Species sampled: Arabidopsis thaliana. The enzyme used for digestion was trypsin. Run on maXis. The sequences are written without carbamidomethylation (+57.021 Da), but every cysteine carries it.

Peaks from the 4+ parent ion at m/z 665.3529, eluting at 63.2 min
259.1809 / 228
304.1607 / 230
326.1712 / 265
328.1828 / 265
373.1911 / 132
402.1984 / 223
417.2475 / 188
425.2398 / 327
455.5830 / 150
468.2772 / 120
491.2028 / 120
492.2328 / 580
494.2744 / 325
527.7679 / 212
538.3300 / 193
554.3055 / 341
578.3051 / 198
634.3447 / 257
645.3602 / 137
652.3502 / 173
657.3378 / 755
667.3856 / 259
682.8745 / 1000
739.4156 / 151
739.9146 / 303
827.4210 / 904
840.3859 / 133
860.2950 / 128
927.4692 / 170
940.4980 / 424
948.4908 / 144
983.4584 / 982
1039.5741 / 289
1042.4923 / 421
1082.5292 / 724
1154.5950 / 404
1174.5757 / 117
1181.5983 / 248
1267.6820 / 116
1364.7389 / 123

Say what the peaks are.
304.1607 (y2); 326.1712 (PLD internal); 373.1911 (VLC internal); 417.2475 (y3); 425.2398 (PLDV internal); 455.5830 (y11+++); 492.2328 (b10++); 494.2744 (b5); 554.3055 (y4); 634.3447 (y10++); 657.3378 (b6); 667.3856 (y5); 682.8745 (y11++); 739.4156 (y12++); 827.4210 (y6); 940.4980 (y7); 983.4584 (b10); 1039.5741 (y8); 1082.5292 (b11); 1154.5950 (y9); 1181.5983 (b12); 1267.6820 (y10); 1364.7389 (y11)

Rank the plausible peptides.
VGSHIYPGDGVVLPLDVLCLHLER [probable, 90%]

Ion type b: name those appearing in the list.
b5, b6, b10, b11 and b12.

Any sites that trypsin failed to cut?
No missed sites.

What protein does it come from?
Nuclear pore complex protein NUP155 (NUP155, F4HXV6), residues 1294 to 1317; it is shared, with other genes numbering 1.